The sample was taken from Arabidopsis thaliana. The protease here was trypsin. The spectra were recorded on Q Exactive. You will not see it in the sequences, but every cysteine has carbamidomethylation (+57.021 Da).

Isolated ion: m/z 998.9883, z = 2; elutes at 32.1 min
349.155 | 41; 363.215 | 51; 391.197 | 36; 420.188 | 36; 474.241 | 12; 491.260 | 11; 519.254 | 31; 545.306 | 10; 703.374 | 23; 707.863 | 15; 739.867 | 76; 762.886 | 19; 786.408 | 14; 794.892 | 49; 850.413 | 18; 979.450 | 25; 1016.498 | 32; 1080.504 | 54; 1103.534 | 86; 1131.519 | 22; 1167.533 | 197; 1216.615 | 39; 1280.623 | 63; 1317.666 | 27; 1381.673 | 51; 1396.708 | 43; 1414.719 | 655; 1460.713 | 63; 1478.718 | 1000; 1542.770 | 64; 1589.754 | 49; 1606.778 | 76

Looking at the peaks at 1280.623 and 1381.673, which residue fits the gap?
Subtraction gives 101.050, which matches the residue mass of threonine (T) (101.048).

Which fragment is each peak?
{"391.20": "b4", "491.26": "a5", "519.25": "b5", "545.31": "y4", "703.37": "y6", "707.86": "y13-CH4SO²⁺", "739.87": "y13²⁺", "786.41": "y7-CH4SO", "794.89": "y14-H2O²⁺", "850.41": "y7", "979.45": "y8", "1016.50": "y9-CH4SO", "1080.50": "y9", "1103.53": "y10-CH4SO", "1167.53": "y10", "1216.62": "y11-CH4SO", "1280.62": "y11", "1317.67": "y12-CH4SO", "1381.67": "y12", "1414.72": "y13-CH4SO", "1460.71": "y13-H2O", "1478.72": "y13", "1542.77": "y14-CH4SO", "1589.75": "y14-NH3", "1606.78": "y14"}

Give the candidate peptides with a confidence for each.
AVGYQPTLSTEM[Oxidation]GTLQER 0.99

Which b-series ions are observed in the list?
b4 and b5.

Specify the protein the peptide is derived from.
ATP synthase subunit beta, chloroplastic (atpB, P19366), residues 295 to 312.

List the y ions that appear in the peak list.
y4, y6, y7, y8, y9, y10, y11, y12, y13 and y14.

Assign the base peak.
m/z 1478.718, ion y13, the last 13 residues (PTLSTEMGTLQER), charge 1+.